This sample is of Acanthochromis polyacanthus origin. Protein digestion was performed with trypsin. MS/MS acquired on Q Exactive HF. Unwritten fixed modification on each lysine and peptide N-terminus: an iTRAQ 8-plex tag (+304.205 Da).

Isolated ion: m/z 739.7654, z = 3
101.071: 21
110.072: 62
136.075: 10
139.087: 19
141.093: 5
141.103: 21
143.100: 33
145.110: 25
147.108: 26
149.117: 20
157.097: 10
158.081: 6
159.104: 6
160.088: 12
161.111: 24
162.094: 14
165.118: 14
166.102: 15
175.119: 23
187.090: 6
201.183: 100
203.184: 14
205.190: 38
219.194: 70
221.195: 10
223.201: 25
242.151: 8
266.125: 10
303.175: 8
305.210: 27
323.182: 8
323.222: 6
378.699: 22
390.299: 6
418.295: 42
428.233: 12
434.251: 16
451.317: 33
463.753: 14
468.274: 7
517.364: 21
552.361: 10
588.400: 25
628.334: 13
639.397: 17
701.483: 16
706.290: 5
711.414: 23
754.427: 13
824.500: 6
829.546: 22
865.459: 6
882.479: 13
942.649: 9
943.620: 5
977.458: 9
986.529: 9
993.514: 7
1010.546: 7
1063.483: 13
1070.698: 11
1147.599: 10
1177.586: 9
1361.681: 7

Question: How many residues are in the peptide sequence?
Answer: Residues: 14.

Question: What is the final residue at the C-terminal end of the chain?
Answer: That is lysine (K).

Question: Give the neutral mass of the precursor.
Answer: Taking the proton mass 1.00728 off the m/z and then multiplying by 3 gives 2216.274 Da.

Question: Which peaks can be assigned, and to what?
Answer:
451.32 → y1 +K
552.36 → y2 +T
639.40 → y3 +S
754.43 → y4 +D
882.48 → y5 +Q
1010.55 → y6 +Q
1147.60 → y7 +H
418.30 → b1 +L
517.36 → b2 +V
588.40 → b3 +A
701.48 → b4 +L
829.55 → b5 +Q
1070.70 → b7 +LQ
865.46 → y5-17
993.51 → y6-17
390.30 → a1
101.07 → Imm-Q
110.07 → Imm-H
305.21 → whole tag

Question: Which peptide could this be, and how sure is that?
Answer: LVALQLQHQQDSTK
Estimated confidence: confident, 99%

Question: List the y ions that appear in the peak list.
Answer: y1, y2, y3, y4, y5, y6 and y7.

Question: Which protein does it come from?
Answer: Sarcolemma associated protein b (A0A3Q1EWA1), residues 303 to 316.